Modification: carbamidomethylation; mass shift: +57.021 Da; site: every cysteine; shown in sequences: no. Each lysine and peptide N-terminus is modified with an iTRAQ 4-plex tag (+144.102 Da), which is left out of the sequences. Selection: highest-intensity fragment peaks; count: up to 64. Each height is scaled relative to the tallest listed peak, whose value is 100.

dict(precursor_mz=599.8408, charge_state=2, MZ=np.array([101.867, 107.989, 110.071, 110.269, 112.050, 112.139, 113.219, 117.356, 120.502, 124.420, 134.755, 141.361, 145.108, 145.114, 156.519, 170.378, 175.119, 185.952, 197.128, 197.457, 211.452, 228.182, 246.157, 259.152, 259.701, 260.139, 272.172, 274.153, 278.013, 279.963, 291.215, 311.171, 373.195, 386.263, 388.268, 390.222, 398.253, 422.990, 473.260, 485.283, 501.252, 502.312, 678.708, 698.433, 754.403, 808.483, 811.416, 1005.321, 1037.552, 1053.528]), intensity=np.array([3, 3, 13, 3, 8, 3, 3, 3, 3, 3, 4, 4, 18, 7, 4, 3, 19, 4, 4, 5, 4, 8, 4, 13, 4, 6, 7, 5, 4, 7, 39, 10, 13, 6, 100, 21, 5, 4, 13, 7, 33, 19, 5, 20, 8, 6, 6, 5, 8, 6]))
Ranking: {"NNQPVNPK": "99%"}
Mods: only the fixed ones; Calculated mass: 1197.6710 Da; Intensity explained: 58%; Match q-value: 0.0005; Protein: GPI inositol-deacylase (Pgap1, Q3UUQ7); Taxon: Mus musculus; Residues the ladder does not order: P4-V5
Ion assignments: 291.215 -> y1; 388.268 -> y2; 502.312 -> y3; 698.433 -> y5; 259.152 -> b1; 373.195 -> b2; 501.252 -> b3; 811.416 -> b6; 485.283 -> y3-NH3; 473.260 -> a3; 197.128 -> PV internal; 311.171 -> PVN internal; 145.108 -> whole tag

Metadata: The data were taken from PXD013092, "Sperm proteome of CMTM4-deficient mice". Sample source (organism): Mus musculus. Sample conditions: material: sperm; itraq mix: Cmtm4 knockout and wild type. Proteolytic enzyme: trypsin. Recorded on Q Exactive.